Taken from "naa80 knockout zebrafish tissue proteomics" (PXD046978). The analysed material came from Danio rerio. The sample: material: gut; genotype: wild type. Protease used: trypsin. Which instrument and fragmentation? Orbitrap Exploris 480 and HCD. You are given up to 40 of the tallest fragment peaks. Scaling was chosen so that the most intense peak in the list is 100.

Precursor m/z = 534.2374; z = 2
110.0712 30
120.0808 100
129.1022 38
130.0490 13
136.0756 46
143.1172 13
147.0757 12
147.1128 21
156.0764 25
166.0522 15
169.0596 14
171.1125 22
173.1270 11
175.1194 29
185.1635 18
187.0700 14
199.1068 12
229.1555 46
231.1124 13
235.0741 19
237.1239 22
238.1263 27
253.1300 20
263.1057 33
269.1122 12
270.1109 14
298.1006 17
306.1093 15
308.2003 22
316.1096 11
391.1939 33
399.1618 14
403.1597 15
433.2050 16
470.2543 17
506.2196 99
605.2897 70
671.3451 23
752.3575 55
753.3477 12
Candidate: EGEFVDTDR [secure, 99%]
Precursor error: +3.3 ppm
Bond coverage: 6 of 8
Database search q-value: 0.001
Protein match: Mannose-binding protein C isoform X1 (mbl2, A0AC58G8W1)
Taxon: Danio rerio
Residues the ladder does not order: E1-G2, T7-D8
Explained peaks: F immonium = 120.0808, b2-H2O = 169.0596, y1 = 175.1194, b2 = 187.0700, b3-H2O = 298.1006, b3 = 316.1096, y3 = 391.1939, internal GEFV = 433.2050, y4 = 506.2196, y5 = 605.2897, y6 = 752.3575